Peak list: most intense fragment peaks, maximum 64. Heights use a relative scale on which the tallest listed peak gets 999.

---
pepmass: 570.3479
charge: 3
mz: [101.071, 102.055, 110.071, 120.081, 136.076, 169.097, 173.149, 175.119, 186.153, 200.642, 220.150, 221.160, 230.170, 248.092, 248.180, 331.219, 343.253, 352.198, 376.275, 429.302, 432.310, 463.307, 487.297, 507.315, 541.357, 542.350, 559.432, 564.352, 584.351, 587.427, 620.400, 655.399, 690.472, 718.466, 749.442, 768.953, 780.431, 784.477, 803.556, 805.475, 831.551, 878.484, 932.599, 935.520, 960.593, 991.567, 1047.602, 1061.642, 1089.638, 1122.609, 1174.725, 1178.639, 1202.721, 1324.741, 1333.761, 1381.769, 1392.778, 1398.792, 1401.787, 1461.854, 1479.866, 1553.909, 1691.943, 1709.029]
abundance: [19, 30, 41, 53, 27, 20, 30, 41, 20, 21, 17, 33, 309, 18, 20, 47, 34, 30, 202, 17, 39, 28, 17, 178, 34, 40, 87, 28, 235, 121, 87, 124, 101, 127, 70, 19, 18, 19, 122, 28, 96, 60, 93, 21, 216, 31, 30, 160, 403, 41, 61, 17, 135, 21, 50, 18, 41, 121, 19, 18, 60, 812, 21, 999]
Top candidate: (+229.16)-K(+229.16)MLEEIMK(+229.16)
Assignment confidence: almost certain, 99%
PTMs: a TMT 6/10/11-plex tag on the N-terminus, a TMT 6/10/11-plex tag on K1 and a TMT 6/10/11-plex tag on K8; Formula: C68[13C]12H140N13[15N]3O19S2; Calculated mass: 1708.0236 Da; Precursor mass error: -1.0 ppm; Share of listed intensity explained: 62%; Protein: Fibrinogen gamma chain (FGG, P02679)
Annotation:
* 102.055 = imm. E
* 230.170 = intact tag
* 376.275 = y1
* 507.315 = y2
* 559.432 = a1
* 587.427 = b1
* 620.400 = y3
* 690.472 = a2
* 718.466 = b2
* 749.442 = y4
* 803.556 = a3
* 831.551 = b3
* 878.484 = y5
* 932.599 = a4
* 960.593 = b4
* 991.567 = y6
* 1061.642 = a5
* 1089.638 = b5
* 1122.609 = y7
* 1174.725 = a6
* 1202.721 = b6
* 1333.761 = b7
* 1709.029 = parent

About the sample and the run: Organism(s): Homo sapiens. Sample conditions: material: esophageal biopsy; multiplexed: Barrett's esophagus, paired adjacent normal and non-Barrett's control biopsies. The protease used was trypsin. The peptides were measured on Q Exactive HF-X. These are deconvoluted peaks, so an ion of higher charge, the precursor included, can appear at its 1+ m/z.